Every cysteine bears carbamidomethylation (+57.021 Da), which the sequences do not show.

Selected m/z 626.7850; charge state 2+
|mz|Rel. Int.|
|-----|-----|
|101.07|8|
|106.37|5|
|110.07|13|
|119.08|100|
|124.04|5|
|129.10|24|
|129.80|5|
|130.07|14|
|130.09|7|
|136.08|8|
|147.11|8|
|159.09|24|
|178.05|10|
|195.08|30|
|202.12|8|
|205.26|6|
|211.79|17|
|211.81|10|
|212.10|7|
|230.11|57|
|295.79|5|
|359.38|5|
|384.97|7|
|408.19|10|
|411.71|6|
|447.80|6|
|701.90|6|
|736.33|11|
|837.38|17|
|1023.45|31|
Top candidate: TQWTAEQCTK
Match confidence: 0.99
Modifications: only the fixed ones | Formula: C52H81N15O19S | Theoretical neutral mass: 1251.5554 Da | Mass error: +0.0 ppm | Explained intensity: 38% | Bond coverage: 5 of 9 | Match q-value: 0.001 | Organism: Cupriavidus necator | Residues whose order the peaks leave open: T1-Q2, A5-Q7, C8-T9
Ions assigned: 147.11 [y(1)], 408.19 [y(3)], 736.33 [y(6)], 837.38 [y(7)], 230.11 [b(2)], 129.10 [y(1)-H2O], 130.09 [y(1)-NH3], 212.10 [b(2)-H2O], 202.12 [a(2)], 101.07 [Imm-Q], 159.09 [Imm-W]

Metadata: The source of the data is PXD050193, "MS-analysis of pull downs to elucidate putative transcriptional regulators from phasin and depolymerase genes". The sample was prepared from Cupriavidus necator H16. Conditions of this sample: strain: Re2058/pCB113 (derived from H16); material: promoter pull-down eluate from crude protein extract; medium: mineral salts medium with canola oil and urea; treatment: promoter DNA pull-down. The proteins were cleaved with trypsin. The peptides were measured on Q Exactive HF. The peak lists were processed by MaxQuant, which moves fragments of known charge to their 1+ m/z.